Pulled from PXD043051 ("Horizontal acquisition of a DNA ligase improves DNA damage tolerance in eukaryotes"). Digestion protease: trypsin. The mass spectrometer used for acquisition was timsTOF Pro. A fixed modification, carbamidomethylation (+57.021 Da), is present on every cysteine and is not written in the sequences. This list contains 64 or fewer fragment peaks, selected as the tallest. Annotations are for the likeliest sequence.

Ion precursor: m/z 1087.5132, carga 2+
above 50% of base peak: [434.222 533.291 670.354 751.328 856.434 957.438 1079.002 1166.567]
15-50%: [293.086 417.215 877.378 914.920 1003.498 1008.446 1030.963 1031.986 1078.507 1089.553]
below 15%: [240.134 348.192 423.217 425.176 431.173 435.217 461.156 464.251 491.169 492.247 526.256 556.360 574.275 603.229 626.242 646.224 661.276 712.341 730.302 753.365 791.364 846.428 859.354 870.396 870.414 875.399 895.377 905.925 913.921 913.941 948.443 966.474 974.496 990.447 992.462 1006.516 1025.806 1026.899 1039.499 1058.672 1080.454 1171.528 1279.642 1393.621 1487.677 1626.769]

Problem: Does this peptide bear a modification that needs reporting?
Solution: No.

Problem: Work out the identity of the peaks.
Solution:
ion	m/z
y4+	434.222
y5+	533.291
y6+	670.354
y7+	856.434
y8+	1003.498
y9+	1166.567
y10+	1279.642
y12++	712.341
y16++	870.396
y17++	913.921
y18++	957.438
y19++	1030.963
b3+	348.192
b4+	435.217
b5+	492.247
b8+	751.328
b10+	895.377
b11+	1008.446
b12+	1171.528
y18-H2O++	948.443
b4-H2O+	417.215
b10-H2O+	877.378
b11-H2O+	990.447
a5+	464.251
prec-H2O++	1078.507
prec-NH3++	1079.002

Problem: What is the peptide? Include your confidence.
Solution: LFSSGGSDGSIYFWHVGTEK - confident, 99%

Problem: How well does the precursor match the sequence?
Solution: A theoretical m/z of 1087.5131 puts the error at +0.1 ppm.

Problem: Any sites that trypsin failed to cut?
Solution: No site was missed.